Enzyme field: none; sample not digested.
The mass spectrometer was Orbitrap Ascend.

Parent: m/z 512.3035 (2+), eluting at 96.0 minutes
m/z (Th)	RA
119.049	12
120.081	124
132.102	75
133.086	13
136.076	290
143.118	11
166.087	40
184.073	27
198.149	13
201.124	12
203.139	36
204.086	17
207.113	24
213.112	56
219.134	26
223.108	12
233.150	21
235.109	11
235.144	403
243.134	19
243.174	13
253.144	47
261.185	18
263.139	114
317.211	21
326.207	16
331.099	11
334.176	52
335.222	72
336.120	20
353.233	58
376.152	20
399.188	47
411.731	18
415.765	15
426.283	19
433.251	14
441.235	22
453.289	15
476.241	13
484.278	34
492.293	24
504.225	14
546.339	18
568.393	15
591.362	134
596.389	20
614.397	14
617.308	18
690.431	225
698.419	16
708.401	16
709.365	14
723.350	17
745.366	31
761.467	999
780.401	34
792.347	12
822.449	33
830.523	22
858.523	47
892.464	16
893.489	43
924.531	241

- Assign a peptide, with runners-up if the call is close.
  1. VYAVVRGLF 99%

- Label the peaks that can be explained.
  - 166.087: y_1
- 492.293: y_4
- 591.362: y_5
- 690.431: y_6
- 761.467: y_7
- 924.531: y_8
- 263.139: b_2
- 334.176: b_3
- 858.523: b_8
- 235.144: a_2
- 830.523: a_8
- 207.113: int YA-CO
- 235.109: int YA
- 426.283: int AVVR
- 120.081: immonium F
- 136.076: immonium Y

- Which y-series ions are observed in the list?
  y1, y4, y5, y6, y7 and y8.

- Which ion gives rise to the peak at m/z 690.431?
  The peak at m/z 690.431 is y_6: the last 6 residues (VVRGLF), charge 1+.

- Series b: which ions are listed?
  b2, b3 and b8.